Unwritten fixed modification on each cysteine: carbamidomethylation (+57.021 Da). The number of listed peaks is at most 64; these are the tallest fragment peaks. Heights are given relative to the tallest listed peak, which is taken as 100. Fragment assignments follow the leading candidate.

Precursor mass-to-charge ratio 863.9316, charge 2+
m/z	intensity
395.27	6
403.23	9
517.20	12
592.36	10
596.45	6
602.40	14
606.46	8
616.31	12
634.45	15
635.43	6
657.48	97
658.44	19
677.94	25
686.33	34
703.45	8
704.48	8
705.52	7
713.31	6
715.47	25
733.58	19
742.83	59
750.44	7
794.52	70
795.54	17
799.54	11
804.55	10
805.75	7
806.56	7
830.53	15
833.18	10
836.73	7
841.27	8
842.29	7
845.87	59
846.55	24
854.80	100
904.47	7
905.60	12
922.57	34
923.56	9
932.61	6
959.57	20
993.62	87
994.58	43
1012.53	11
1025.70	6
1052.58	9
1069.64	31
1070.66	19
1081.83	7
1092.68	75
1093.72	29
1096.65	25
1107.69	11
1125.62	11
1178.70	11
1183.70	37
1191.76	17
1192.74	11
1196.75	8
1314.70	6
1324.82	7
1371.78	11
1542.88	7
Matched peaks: p-H2O++ = 854.80 | y13++ = 742.83 | y10 = 1183.70 | y12++ = 686.33 | y9 = 1096.65 | y6 = 715.47 | y8 = 959.57 | y7 = 830.53 | y5 = 602.40 | b9 = 1012.53 | b10 = 1125.62 | y14++ = 799.54 | b11-H2O = 1178.70 | y12 = 1371.78 | y10++ = 592.36 | y3 = 403.23 | b11 = 1196.75 | b7-H2O = 750.44 | b12 = 1324.82 | y11 = 1314.70 | b4-H2O = 395.27 | b13++ = 713.31
Proposed peptide: ELLGMSHEDIAQTFK(+8)
Est. probability: 0.99
Modified residues: a heavy SILAC label on K15
Chemical formula: C69[13C]6H119N17[15N]2O25S
Explained intensity: 33%
Source protein: 6-phosphogluconate dehydrogenase, decarboxylating (gnd, Q931R3)
Residues: 205-219
Taxon: Staphylococcus aureus
Residues the ladder does not order: F14-K15

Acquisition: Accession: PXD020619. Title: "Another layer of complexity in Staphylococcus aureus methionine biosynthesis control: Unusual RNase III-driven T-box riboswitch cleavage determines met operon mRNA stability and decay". In terms of species, the sample is from Staphylococcus aureus subsp. aureus str. Newman. Protease for the digest: trypsin. Fragment ions were generated by CID. Fragment tolerance: 0.5 m/z.